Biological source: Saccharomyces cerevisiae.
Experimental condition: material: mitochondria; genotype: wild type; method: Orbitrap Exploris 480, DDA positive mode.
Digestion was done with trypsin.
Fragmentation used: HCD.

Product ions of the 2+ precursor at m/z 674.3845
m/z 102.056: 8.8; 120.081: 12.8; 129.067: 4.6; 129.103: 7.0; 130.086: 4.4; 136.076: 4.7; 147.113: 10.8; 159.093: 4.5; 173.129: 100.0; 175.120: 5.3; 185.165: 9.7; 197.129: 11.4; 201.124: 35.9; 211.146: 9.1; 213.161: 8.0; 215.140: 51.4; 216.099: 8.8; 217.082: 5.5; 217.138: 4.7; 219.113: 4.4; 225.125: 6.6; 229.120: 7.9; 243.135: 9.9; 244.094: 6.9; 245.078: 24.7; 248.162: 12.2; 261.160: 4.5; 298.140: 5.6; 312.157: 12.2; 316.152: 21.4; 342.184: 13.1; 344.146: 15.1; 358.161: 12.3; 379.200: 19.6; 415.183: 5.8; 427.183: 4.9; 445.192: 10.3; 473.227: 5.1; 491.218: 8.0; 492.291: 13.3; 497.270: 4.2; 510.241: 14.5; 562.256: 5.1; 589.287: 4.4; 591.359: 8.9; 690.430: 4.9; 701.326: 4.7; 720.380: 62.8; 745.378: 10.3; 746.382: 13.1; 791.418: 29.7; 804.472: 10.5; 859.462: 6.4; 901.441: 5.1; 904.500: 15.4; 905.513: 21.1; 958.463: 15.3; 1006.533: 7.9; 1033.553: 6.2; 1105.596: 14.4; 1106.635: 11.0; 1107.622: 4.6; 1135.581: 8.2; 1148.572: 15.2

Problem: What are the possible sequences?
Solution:
- EISLTNVVLMTK - 99%

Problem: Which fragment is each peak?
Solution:
  102.056 a1
  129.103 y1-H2O
  130.086 y1-NH3
  147.113 y1
  215.140 a2
  225.125 b2-H2O
  243.135 b2
  248.162 y2
  312.157 b3-H2O
  379.200 y3
  492.291 y4
  591.359 y5
  690.430 y6
  804.472 y7
  905.513 y8
Further peaks fit a co-eluting peptide: SLDELAPLMMTK (2+, m/z 674.85): b2 201.124, b3 316.152, b4 445.192, y4 510.241, y6 720.380, y7 791.418, y8 904.500, y9 1033.553, y10 1148.572